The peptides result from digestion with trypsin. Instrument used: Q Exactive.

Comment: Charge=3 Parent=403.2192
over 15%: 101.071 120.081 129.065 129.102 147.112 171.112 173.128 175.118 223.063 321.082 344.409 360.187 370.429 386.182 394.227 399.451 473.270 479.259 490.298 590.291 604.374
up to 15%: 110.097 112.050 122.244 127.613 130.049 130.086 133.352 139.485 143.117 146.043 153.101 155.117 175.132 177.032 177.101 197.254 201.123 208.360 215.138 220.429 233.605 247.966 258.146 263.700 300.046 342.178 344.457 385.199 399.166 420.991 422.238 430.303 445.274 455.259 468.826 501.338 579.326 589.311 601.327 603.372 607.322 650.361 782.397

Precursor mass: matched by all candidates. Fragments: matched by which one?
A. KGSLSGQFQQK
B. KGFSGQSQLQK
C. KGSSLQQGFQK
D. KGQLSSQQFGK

C (KGSSLQQGFQK).

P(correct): 0.99
Fragment ions: Imm-Q = 101.071, Imm-F = 120.081, y1-18 = 129.102, y1-17 = 130.086, y1 = 147.112, y2-17 = 258.146, b4-18 = 342.178, b4 = 360.187, y3 = 422.238, a5 = 445.274, b5-18 = 455.259, b5 = 473.270, y4 = 479.259, y5-17 = 590.291, b6 = 601.327, y5 = 607.322